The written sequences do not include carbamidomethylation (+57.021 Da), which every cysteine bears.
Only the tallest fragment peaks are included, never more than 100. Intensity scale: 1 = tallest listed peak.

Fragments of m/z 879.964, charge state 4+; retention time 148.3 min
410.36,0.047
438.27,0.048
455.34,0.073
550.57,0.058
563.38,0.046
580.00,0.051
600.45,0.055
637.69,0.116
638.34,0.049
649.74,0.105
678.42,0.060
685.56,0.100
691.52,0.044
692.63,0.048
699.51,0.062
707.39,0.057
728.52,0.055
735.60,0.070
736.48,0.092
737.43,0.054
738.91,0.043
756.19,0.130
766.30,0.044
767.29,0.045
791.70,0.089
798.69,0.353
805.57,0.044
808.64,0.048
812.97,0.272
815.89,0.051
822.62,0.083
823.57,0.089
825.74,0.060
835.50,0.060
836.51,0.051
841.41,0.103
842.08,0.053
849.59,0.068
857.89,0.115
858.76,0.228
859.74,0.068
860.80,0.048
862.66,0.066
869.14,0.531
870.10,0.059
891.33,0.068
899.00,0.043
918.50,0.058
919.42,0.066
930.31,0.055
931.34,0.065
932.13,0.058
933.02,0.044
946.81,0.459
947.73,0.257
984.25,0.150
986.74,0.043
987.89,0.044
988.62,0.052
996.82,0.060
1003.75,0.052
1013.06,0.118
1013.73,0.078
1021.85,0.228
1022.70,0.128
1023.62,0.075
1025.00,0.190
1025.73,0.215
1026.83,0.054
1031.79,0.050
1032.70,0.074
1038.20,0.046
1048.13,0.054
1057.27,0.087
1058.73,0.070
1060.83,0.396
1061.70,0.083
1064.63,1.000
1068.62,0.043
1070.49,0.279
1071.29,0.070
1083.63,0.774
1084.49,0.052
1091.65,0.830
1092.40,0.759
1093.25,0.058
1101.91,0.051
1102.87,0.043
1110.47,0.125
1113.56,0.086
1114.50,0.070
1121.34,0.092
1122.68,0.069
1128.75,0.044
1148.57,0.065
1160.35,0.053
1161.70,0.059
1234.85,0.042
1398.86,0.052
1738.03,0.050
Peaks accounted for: b13^2 or y11^2 (649.74), b17^2 (812.97), y7 (835.50), b9 (841.41), y15^2 (869.14), y17^2 (946.81), y27^3 (984.25), b21^2 (1003.75), y28^3 (1013.06), y19^2 (1025.00), y20^2 (1060.83), y30^3 (1064.63), y31^3 (1083.63), y21^2 or b23^2 (1110.47), y9 (1113.56), y9 iso1 (1114.50), y32^3 (1121.34), y12 (1398.86)
First choice: VGIGPGSICTTRVVAGVGVPQITAIYDCATEARK
Confidence: 99%
Modifications: only the fixed ones; Molecular formula: C151H254N44O48S2; Theoretical neutral mass: 3515.8229 Da; Share of listed intensity explained: 37%; Bonds covered: 14 of 33; Protein match: Inosine-5'-monophosphate dehydrogenase (guaB, P21879)

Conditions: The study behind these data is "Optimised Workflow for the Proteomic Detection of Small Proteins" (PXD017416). Origin (species): Bacillus subtilis subsp. subtilis str. 168. Conditions of this sample: strain: 168 trp+; material: cells; extract: Lys-C digest; method: LTQ Orbitrap Elite, CID. Peptide fragmentation: CID. Low-resolution MS/MS; allow 0.5 m/z on fragment masses.